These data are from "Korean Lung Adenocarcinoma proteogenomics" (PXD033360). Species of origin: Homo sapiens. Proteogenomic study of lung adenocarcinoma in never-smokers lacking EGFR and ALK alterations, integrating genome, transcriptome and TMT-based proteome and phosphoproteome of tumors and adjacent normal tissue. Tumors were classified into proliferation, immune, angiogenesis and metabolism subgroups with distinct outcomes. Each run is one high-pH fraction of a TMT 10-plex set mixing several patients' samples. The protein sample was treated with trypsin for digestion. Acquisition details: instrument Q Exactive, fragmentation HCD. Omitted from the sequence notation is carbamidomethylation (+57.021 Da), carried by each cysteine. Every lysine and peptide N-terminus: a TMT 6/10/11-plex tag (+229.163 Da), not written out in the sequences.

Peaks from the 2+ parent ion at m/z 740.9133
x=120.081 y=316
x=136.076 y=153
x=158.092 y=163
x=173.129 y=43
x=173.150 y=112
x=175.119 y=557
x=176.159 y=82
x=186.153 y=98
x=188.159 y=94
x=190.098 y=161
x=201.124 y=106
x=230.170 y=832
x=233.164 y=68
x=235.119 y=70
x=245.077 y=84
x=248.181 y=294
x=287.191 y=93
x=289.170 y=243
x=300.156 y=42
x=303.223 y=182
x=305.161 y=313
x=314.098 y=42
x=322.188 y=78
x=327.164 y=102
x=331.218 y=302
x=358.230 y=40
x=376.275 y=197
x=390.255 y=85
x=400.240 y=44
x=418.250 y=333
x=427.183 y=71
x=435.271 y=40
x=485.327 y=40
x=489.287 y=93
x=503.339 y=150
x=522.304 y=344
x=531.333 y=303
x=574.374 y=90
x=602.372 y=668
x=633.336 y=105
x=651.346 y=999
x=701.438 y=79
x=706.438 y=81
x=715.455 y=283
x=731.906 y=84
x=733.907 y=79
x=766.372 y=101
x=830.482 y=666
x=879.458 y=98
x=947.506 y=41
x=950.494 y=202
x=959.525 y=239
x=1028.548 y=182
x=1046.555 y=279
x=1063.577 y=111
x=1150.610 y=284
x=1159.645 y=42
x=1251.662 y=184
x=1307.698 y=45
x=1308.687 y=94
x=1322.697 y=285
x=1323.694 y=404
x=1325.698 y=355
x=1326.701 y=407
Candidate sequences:
* TSLALDESLFR (confidence 99%)
Elemental formula: C63[13C]4H110N15[15N]O21
Precursor mass error: -1.0 ppm
Bond coverage: 10 of 10
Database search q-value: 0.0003
Peaks accounted for: 120.081: imm(F); 158.092: y1-NH3; 173.129: int. SL-CO; 175.119: y1; 201.124: int. SL; 230.170: tag ion; 245.077: int. DE; 300.156: int. ALD; 303.223: a1; 305.161: y2-NH3; 322.188: y2; 331.218: b1; 390.255: a2; 400.240: b2-H2O; 418.250: b2; 435.271: y3; 503.339: a3; 522.304: y4; 531.333: b3; 574.374: a4; 602.372: b4; 633.336: y5-H2O; 651.346: y5; 715.455: b5; 731.906: parent-H2O++; 766.372: y6; 830.482: b6; 879.458: y7; 950.494: y8; 959.525: b7; 1028.548: b8-H2O; 1046.555: b8; 1063.577: y9; 1150.610: y10; 1159.645: b9